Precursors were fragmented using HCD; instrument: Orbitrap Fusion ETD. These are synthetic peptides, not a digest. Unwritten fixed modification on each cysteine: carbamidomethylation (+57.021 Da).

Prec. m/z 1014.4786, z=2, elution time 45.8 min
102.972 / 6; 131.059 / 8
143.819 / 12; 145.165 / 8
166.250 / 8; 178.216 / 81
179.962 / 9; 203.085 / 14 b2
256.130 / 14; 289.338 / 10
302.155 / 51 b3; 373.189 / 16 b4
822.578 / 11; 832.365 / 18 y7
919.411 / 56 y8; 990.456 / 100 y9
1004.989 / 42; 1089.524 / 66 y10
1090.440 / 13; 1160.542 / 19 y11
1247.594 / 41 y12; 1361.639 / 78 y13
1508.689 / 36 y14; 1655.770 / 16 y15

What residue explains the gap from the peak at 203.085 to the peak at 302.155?
The spacing of 99.070 matches valine (V), whose residue mass is 99.068.

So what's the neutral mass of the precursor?
Result 2026.943 Da; calc: (m/z − 1.00728) × 2.

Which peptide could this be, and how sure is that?
1) AMVAFFNSAVASAEEEQAR	99%

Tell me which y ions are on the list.
y7, y8, y9, y10, y11, y12, y13, y14 and y15.

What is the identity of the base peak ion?
m/z 990.456, ion y9, the last 9 residues (ASAEEEQAR), charge 1+.

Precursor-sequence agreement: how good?
Compared with the calculated m/z (1014.4782), the error amounts to +0.4 ppm.